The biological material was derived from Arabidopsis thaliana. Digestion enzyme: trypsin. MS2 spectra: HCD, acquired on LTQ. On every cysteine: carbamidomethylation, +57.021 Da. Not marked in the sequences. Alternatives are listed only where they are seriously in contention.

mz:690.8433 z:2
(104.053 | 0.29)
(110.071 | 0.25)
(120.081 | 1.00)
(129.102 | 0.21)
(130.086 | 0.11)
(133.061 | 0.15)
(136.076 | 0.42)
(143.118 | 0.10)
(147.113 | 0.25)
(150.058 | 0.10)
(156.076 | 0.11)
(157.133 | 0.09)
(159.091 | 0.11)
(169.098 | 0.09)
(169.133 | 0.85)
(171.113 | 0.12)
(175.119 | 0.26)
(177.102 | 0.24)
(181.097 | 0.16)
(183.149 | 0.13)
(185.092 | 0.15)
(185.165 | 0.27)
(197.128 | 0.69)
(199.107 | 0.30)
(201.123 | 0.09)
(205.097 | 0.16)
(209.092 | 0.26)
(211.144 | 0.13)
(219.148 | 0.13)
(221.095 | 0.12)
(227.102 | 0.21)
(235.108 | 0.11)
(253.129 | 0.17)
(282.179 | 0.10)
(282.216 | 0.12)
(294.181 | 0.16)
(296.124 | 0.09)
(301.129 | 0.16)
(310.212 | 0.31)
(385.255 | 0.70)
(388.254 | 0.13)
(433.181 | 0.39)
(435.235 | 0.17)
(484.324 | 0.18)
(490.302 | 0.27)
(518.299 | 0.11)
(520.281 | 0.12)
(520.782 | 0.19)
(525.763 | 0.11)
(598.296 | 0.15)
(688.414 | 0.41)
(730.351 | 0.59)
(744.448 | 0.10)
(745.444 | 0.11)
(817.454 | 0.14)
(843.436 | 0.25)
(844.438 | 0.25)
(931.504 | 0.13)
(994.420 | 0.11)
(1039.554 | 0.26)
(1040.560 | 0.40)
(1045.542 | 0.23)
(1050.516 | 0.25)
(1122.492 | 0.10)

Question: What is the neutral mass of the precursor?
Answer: Evaluating 2 × (m/z − 1.00728) gives 1379.672 Da.

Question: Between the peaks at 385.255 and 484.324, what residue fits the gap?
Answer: A residue mass of 99.068, that of valine (V), matches the observed gap of 99.069.

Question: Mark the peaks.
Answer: [(104.053, "M immonium"), (120.081, "F immonium"), (175.119, "y1"), (177.102, "a2"), (205.097, "b2"), (310.212, "internal VPL"), (385.255, "y3"), (484.324, "y4"), (688.414, "y6"), (817.454, "y7"), (931.504, "y8"), (1045.542, "y9")]

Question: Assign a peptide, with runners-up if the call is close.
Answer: GFMNNEGFVPLR, probability 0.99

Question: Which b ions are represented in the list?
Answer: b2.

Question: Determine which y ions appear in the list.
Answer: y1, y3, y4, y6, y7, y8 and y9.